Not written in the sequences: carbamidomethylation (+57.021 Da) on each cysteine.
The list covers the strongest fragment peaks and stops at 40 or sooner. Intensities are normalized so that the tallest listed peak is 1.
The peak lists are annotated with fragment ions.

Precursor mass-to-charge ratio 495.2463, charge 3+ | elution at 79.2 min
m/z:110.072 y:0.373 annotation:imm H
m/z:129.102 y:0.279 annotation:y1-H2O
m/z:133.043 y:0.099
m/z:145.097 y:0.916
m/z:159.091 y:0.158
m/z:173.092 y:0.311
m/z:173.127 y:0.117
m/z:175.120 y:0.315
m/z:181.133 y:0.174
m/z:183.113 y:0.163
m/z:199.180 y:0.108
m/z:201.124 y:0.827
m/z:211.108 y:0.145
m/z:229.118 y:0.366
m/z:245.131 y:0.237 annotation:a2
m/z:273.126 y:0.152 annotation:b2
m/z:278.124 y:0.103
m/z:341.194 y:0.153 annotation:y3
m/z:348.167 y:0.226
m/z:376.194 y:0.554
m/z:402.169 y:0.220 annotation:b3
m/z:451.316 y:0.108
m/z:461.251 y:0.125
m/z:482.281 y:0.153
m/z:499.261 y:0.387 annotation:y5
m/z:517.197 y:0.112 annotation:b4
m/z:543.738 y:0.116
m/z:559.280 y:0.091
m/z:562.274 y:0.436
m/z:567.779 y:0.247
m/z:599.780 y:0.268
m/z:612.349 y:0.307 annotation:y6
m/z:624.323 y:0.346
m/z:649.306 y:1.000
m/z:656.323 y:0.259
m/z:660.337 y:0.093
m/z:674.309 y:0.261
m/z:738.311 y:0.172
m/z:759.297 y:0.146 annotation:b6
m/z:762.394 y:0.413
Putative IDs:
* (fo)-MLEDQNLISAHGK - high
PTMs: formylation on the N-terminus
Chemical formula: C62H102N18O22S
Precursor error: +2.3 ppm
Bond coverage: 7 of 12
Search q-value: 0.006

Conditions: Protease for the digest: trypsin. Peptides were fragmented with HCD and the spectra were recorded on Q Exactive.